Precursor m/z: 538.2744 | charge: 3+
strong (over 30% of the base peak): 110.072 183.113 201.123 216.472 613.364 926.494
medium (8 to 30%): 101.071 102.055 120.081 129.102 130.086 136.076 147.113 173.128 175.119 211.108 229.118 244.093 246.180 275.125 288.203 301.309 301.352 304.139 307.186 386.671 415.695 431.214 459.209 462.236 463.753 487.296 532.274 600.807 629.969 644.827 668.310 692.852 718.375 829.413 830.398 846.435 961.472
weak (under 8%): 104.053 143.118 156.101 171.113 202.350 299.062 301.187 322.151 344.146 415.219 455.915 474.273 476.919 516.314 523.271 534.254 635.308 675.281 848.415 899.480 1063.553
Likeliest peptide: EVPSHHPTDPVELR
Confidence: very strong, 99%
Other contenders: n/a
Calculated mass: 1611.8005 Da
Matched intensity: 44%
Bonds covered: 9 of 13
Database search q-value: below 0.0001
What each peak is: [(175.12, "y1"), (288.20, "y2"), (516.31, "y4"), (613.36, "y5"), (307.19, "y5^2"), (415.22, "y7^2"), (926.49, "y8"), (463.75, "y8^2"), (1063.55, "y9"), (532.27, "y9^2"), (600.81, "y10^2"), (692.85, "y12^2"), (462.24, "y12^3"), (229.12, "b2"), (523.27, "y9-H2O^2"), (211.11, "b2-H2O"), (102.06, "a1"), (201.12, "a2"), (304.14, "internal-PSH-H2O"), (322.15, "internal-PSH"), (459.21, "internal-PSHH"), (110.07, "imm H")]

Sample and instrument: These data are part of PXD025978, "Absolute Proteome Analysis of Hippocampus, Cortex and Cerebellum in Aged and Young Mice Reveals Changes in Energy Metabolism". Sample organism: Mus musculus. Recorded for this sample: strain: C57BL/10J; extract: SDS lysate, MED FASP LysC and trypsin digest. The peptides come from proteins digested with trypsin. Measured on Q Exactive HF (HCD).